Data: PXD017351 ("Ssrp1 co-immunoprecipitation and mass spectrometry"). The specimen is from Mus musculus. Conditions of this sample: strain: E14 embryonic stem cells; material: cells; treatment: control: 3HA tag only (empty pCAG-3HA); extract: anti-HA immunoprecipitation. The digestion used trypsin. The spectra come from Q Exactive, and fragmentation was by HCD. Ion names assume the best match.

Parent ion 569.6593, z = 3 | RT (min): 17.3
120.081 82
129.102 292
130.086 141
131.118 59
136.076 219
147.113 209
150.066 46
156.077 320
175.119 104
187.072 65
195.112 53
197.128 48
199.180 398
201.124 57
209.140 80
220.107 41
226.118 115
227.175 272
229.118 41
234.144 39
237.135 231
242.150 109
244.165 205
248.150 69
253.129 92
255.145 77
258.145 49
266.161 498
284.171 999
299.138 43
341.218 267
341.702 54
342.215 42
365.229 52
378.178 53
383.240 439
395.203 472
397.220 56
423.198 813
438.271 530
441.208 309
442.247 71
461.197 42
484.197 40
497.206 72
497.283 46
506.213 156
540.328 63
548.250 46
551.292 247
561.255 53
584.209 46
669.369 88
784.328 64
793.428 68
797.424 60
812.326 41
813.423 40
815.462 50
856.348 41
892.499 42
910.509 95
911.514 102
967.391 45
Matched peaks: 129.10 -> y1-H2O | 130.09 -> y1-NH3 | 136.08 -> imm(Y) | 147.11 -> y1 | 244.17 -> y2 | 341.22 -> y3 | 397.22 -> b7^2 | 438.27 -> y4 | 497.28 -> b4 | 551.29 -> b5-NH3 | 793.43 -> b7 | 815.46 -> y7 | 892.50 -> b8
Proposed sequence: GRPK[Carboxymethyl]APQVYTIPPPK
Posterior probability: 70%
Next best: something else - 30%
Measured neutral mass: 1705.956 Da